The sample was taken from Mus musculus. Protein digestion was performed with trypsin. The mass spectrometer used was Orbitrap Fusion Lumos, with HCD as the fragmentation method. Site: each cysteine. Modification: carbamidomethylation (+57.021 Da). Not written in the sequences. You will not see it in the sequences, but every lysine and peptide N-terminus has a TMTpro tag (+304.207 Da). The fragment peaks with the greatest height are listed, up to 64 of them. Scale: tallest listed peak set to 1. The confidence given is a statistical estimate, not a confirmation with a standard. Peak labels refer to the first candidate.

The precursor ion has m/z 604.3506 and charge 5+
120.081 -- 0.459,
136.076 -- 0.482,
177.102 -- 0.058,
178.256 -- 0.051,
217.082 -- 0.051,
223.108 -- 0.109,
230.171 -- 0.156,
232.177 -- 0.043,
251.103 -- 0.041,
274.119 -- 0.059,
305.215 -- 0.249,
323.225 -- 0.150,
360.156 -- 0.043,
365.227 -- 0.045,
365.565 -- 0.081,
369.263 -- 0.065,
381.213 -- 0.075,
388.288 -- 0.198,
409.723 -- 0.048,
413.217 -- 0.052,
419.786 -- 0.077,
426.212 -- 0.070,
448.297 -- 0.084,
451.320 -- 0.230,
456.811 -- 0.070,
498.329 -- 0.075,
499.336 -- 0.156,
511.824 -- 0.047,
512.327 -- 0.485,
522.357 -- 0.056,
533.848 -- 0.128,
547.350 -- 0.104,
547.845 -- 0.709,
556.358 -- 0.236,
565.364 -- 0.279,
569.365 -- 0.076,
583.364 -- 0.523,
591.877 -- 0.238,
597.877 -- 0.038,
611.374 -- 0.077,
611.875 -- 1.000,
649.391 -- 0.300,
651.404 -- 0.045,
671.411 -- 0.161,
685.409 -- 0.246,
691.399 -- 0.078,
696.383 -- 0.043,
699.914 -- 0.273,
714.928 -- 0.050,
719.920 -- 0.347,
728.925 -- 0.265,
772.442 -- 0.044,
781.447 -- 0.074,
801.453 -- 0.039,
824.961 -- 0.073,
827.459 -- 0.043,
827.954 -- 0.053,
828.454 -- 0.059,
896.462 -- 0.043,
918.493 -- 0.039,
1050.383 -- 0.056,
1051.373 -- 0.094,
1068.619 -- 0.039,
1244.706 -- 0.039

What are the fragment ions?
451.320 y1
565.364 y2
499.336 y3²⁺
556.358 y4²⁺
591.877 y5²⁺
649.391 y6²⁺
699.914 y7²⁺
781.447 y8²⁺
824.961 y9²⁺
369.263 b1²⁺
419.786 b2²⁺
448.297 b3²⁺
512.327 b4²⁺
547.845 b5²⁺
583.364 b6²⁺
611.875 b7²⁺
685.409 b8²⁺
728.925 b9²⁺
918.493 b12²⁺
547.350 y2-H2O
691.399 y7-NH3²⁺
772.442 y8-H2O²⁺
719.920 b9-H2O²⁺
801.453 b10-H2O²⁺
217.082 internal TD
223.108 internal SY-CO
251.103 internal SY
120.081 Imm-F
136.076 Imm-Y
305.215 intact tag

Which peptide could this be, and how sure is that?
KTGQAAGFSYTDANKNK [high, 99%]